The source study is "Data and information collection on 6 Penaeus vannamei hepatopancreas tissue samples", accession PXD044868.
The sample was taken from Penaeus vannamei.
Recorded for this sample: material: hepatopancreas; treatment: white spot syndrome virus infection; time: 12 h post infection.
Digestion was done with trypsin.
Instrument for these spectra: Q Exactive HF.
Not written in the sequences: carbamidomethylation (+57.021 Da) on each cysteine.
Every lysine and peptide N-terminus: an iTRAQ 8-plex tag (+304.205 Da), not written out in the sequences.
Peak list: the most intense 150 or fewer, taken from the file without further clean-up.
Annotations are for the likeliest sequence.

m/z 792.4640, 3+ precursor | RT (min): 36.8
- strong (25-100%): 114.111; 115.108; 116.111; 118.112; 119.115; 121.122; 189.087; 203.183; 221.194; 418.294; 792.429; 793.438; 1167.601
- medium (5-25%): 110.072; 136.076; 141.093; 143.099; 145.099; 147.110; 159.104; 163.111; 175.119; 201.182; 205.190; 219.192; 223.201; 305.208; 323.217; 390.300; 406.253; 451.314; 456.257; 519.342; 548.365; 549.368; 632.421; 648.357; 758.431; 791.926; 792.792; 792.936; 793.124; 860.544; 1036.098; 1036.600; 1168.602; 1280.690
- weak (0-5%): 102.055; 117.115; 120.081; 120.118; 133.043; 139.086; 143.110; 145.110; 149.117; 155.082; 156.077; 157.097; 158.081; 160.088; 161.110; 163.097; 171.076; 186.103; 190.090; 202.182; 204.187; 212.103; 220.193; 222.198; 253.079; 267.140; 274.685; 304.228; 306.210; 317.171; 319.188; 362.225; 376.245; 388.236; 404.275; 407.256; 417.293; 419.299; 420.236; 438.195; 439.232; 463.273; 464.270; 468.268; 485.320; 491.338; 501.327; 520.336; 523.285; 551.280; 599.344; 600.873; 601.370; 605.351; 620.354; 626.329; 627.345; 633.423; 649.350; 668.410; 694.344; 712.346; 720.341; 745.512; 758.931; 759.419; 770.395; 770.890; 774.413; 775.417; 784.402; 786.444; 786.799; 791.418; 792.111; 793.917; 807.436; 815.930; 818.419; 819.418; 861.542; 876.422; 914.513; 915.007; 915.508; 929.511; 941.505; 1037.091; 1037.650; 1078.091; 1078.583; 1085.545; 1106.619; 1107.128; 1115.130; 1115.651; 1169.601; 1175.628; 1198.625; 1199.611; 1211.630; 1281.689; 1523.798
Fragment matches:
  451.314 y1+
  548.365 y2+
  274.685 y2++
  600.873 y5++
  758.431 y8++
  815.930 y9++
  406.253 b1+
  519.342 b2+
  632.421 b3+
  745.512 b4+
  860.544 b5+
  1175.628 b8+
  914.513 b11++
  807.436 y9-NH3++
  501.327 b2-H2O+
  491.338 a2+
  786.444 precursor-H2O+++
  786.799 precursor-NH3+++
  102.055 immonium E
  136.076 immonium Y
  305.208 cleaved tag
  114.111 reporter ion
  115.108 reporter ion
  116.111 reporter ion
  117.115 reporter ion
  118.112 reporter ion
  119.115 reporter ion
  120.118 reporter ion
  121.122 reporter ion
  306.210 cleaved tag M+1
  407.256 b1+ M+1
  549.368 y2+ M+1
  601.370 y5++ M+1
  633.423 b3+ M+1
  758.931 y8++ M+1
  861.542 b5+ M+1
  915.007 b11++ M+1
  915.508 b11++ M+2
ID: TILIDGEEYGKPK, 99%
Precursor error: -7.3 ppm
Matched intensity: 38%
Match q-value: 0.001
Source protein: Protein containing Polysaccharide lyase family 8, central (C7M84_023750, A0A423U2Y7)
Location: 282-294
Observed mass: 2374.370 Da
Residues whose order the peaks leave open: G6-E8, Y9-K11